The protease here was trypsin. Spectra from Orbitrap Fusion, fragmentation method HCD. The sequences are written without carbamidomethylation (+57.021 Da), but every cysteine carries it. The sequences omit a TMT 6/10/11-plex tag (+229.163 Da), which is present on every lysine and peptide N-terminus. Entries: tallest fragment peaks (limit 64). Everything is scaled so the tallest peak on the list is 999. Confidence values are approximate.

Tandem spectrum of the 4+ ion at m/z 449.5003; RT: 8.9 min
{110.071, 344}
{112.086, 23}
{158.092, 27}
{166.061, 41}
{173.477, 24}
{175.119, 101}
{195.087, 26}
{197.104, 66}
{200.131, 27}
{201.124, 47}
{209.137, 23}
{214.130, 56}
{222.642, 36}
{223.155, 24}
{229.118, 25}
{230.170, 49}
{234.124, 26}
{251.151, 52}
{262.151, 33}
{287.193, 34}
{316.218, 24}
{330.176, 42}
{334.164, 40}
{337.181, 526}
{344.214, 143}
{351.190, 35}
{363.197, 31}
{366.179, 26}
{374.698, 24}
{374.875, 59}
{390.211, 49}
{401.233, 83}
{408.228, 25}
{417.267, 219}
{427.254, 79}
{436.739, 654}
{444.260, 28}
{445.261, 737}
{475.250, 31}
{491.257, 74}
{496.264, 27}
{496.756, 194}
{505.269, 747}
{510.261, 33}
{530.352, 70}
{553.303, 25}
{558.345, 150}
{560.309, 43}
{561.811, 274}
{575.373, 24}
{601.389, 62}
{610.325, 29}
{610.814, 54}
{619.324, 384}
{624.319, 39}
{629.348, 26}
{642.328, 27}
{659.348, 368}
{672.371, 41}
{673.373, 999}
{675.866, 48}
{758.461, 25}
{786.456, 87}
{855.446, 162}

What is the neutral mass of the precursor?
The value is 1793.972 Da, the product of (m/z − 1.00728) and 4.

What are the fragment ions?
175.12 y1 | 262.15 y2 | 390.21 y3 | 491.26 y4 | 659.35 y6 | 330.18 y6++ | 408.23 y7++ | 436.74 y8++ | 505.27 y9++ | 337.18 y9+++ | 561.81 y10++ | 374.88 y10+++ | 619.32 y11++ | 675.87 y12++ | 287.19 b1 | 344.21 b2 | 445.26 b3 | 558.35 b4 | 673.37 b5 | 786.46 b6 | 158.09 y1-NH3 | 642.33 y6-NH3 | 855.45 y8-NH3 | 496.26 y9-H2O++ | 496.76 y9-NH3++ | 553.30 y10-NH3++ | 610.81 y11-NH3++ | 427.25 b3-H2O | 560.31 b9-NH3++ | 316.22 a2 | 417.27 a3 | 530.35 a4 | 758.46 a6 | 195.09 internal HG | 201.12 internal ID-CO | 214.13 internal GR | 223.16 internal LH-CO | 229.12 internal ID | 251.15 internal LH | 351.19 internal HGR | 366.18 internal DLH | 110.07 Imm-H | 112.09 Imm-R-NH3 | 230.17 cleaved tag

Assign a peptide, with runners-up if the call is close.
GGTIDLHGRPATQSR
Estimated probability: 99%

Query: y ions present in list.
y1, y2, y3, y4, y6, y7, y8, y9, y10, y11 and y12.

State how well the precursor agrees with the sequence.
The m/z calculates to 449.4998, so the error is +1.2 ppm.

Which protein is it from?
Fibrocystin-L (CHLRE_07g340450v5, A0A2K3DKH4), residues 3297 to 3311.

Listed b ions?
b1, b2, b3, b4, b5 and b6.